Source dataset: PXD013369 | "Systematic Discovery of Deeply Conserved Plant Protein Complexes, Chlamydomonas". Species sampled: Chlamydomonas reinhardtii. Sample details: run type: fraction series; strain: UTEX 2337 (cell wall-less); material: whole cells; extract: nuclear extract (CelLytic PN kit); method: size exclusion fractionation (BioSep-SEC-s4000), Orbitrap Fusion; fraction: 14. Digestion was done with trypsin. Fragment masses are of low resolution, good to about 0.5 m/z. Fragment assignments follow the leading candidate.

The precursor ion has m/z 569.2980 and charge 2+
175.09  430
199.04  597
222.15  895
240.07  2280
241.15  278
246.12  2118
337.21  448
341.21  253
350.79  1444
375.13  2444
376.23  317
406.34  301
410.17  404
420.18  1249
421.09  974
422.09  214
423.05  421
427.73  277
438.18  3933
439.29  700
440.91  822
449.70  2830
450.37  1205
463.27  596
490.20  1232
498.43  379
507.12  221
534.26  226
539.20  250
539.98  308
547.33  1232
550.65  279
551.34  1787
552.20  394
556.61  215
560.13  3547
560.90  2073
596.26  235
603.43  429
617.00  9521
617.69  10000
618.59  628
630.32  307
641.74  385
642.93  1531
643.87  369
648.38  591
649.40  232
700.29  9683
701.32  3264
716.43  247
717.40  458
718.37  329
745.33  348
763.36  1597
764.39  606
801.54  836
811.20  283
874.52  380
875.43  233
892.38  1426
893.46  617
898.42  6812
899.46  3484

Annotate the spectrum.
175.09 (y1), 222.15 (b2-H2O), 240.07 (b2), 246.12 (y2), 337.21 (b3), 350.79 (y6 2+), 375.13 (y3), 376.23 (y3 isotope), 410.17 (a4), 420.18 (b4-H2O), 438.18 (b4), 439.29 (b4 isotope), 440.91 (y8-H2O 2+), 449.70 (y8 2+), 490.20 (y4), 560.13 (precursor-H2O 2+), 630.32 (b6-H2O), 648.38 (b6), 649.40 (b6 isotope), 700.29 (y6), 701.32 (y6 isotope), 745.33 (b7-H2O), 763.36 (b7), 764.39 (b7 isotope), 801.54 (y7), 892.38 (b8), 893.46 (b8 isotope), 898.42 (y8), 899.46 (y8 isotope)

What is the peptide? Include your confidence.
- [Gln->pyro-Glu]-QKPTPLDEAR [99%]

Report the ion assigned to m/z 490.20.
The peak at m/z 490.20 is assigned to y4, which represents the last 4 residues (DEAR), charge 1+.

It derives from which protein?
Phosphoenolpyruvate carboxylase 2 (Ppc2, Q6R2V6), residues 212 to 221 (other genes whose proteins hold it: 1).